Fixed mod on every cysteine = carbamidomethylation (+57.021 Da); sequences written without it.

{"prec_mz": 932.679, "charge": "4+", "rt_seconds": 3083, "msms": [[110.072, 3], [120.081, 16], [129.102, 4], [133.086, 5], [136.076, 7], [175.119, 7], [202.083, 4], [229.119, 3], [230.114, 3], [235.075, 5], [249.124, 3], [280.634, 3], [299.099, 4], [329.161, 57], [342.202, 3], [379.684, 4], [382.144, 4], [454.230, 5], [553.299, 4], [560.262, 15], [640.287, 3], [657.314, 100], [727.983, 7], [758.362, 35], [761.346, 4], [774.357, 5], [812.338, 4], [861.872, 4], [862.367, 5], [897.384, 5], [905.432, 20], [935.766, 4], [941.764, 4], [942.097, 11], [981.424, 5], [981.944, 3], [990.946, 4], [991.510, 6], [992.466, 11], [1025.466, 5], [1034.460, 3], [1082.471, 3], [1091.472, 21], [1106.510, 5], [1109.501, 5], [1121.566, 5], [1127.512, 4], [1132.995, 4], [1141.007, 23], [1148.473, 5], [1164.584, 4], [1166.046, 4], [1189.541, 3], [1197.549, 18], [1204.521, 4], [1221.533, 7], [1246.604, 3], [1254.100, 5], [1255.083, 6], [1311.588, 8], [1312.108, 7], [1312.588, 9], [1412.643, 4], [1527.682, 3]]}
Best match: M[Oxidation]SFSSNLNHYGMTHVASVSDVLLDNSFTPPCQR (probable)
PTMs: oxidation on M1
Formula: C159H243N45O53S3
Share of listed intensity explained: 76%
Bonds covered: 16 of 32
Protein: Acetyl-CoA carboxylase 1 (ACACA, Q13085)
Species: Homo sapiens
Stretches of unproven order: M1-S2, S4-N8, H9-H14, A16-D20, P30-Q32
Peak assignments:
- 657.314: y5
- 329.161: y5 2+
- 758.362: y6
- 1141.007: b21 2+
- 1091.472: b20 2+
- 905.432: y7
- 1197.549: b22 2+
- 120.081: imm. F
- 560.262: y4
- 942.097: b26 3+ isotope
- 992.466: y8
- 136.076: imm. Y
- 727.983: b20 3+
- 1221.533: y10
- 175.119: y1
- 862.367: b15 2+ isotope
- 897.384: b8
- 235.075: b2
- 1106.510: y9
- 1254.100: b23 2+
- 941.764: b26 3+
- 812.338: b14 2+
- 202.083: int. SN
- 379.684: y6 2+
- 382.144: b3
- 861.872: b15 2+
- 110.072: imm. H
- 280.634: y4 2+
- 229.119: int. LD
- 640.287: y5-NH3
- 342.202: int. LLD
- 1527.682: b28-NH3 2+
- 249.124: int. FT
- 1082.471: b20-H2O 2+

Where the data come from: The specimen is from Homo sapiens. Conditions of this sample: strain: HEK293T; medium: DMEM with 10% fetal calf serum and 2 mM glutamine; method: Q Exactive, HCD, label-free. Enzyme used for proteolysis: trypsin. How were the ions fragmented? By HCD.